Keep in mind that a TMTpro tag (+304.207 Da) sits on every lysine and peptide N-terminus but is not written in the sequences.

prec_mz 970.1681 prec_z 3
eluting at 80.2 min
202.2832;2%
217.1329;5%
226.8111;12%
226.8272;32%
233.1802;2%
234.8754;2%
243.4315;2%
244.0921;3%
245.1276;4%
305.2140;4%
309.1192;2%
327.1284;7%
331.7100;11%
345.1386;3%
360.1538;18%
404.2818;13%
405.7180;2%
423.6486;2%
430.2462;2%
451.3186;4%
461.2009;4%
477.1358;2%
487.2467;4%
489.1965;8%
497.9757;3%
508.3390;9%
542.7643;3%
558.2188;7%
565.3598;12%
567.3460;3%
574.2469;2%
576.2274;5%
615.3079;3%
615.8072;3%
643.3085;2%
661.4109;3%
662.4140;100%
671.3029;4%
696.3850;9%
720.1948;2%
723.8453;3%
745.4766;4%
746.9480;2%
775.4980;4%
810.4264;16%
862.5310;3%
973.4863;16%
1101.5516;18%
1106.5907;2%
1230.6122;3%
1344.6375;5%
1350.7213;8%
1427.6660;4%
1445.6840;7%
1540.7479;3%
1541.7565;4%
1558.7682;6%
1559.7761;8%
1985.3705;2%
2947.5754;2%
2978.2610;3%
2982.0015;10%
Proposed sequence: VYENYQQDTLPFDESLPGGK (prob. 99%)
Mods: only the fixed ones
Elemental formula: C119[13C]14H200N26[15N]4O42
Precursor error: +1.3 ppm
Explained intensity: 71%
Cleavages seen: 16 of 19
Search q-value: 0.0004
Taxon: Bdellovibrio bacteriovorus
Order not fixed by the main ion series: Q7-D8, P11-F12, D13-E14
Fragment matches:
217.1329	int. PF-CO
244.0921	int. EN
245.1276	int. PF
305.2140	cleaved tag
327.1284	int. QDT-H2O
331.7100	y4(2+)
345.1386	int. QDT
360.1538	int. PFD
404.2818	b1
451.3186	y1
489.1965	int. PFDE
508.3390	y2
565.3598	y3
567.3460	b2
576.2274	int. PFDES
662.4140	y4
696.3850	b3
775.4980	y5
810.4264	b4
862.5310	y6
973.4863	b5
1101.5516	b6
1106.5907	y8
1344.6375	b8
1350.7213	y10
1427.6660	b9-H2O
1445.6840	b9
1540.7479	b10-H2O
1541.7565	b10-NH3
1558.7682	b10
1559.7761	b10 M+1

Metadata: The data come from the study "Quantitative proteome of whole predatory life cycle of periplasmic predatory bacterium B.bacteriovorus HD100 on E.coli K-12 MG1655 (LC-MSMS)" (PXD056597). Derived from Bdellovibrio bacteriovorus HD100. Sample conditions: strain: HD100 and K-12 MG1655; material: cell pellet; genotype: wild type; medium: Ca/HEPES buffer. Proteins were proteolysed with trypsin. The mass spectrometer was Orbitrap Fusion Lumos.